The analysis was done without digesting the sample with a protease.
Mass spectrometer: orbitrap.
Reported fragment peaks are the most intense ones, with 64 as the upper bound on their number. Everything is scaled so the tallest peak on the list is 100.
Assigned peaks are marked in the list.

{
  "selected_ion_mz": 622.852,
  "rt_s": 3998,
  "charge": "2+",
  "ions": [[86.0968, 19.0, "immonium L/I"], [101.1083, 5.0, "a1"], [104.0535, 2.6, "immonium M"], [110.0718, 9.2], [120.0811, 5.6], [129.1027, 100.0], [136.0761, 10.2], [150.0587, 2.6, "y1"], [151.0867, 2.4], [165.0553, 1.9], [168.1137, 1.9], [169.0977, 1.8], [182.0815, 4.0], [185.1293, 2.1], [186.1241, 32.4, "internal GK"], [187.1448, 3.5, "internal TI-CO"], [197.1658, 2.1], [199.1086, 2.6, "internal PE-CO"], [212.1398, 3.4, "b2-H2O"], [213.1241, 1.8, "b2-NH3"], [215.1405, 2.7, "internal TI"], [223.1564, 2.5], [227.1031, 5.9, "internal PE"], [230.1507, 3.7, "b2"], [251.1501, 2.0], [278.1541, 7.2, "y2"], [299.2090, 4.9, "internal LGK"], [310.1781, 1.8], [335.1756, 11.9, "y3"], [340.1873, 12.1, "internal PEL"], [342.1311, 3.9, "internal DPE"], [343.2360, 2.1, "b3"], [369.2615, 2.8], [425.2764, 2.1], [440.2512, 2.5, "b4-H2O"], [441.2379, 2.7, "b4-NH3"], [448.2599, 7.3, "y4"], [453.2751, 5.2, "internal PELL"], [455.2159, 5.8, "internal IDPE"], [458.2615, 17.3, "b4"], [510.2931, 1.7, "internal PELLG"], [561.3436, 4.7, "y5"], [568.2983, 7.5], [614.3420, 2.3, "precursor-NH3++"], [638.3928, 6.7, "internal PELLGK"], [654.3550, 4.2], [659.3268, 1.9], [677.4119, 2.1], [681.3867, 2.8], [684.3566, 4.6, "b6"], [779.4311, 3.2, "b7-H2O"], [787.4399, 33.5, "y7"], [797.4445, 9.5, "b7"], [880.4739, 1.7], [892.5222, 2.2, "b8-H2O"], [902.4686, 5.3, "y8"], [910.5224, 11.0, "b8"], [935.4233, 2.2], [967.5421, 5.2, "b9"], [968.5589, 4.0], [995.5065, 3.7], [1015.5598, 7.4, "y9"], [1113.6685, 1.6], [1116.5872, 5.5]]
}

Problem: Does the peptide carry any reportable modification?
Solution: No modification to report.

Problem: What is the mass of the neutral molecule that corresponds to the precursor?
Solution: By the relation M = (m/z − 1.00728) × 2, M is 1243.689 Da.

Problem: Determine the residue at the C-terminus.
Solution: Methionine, written M.

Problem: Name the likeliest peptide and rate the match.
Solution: KTIDPELLGKM (confident, 99%)

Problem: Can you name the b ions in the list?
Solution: b2, b3, b4, b6, b7, b8 and b9.

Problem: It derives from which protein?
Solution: N-acetylglucosamine-6-sulfatase (GNS, P15586), residues 493 to 503.

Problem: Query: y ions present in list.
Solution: y1, y2, y3, y4, y5, y7, y8 and y9.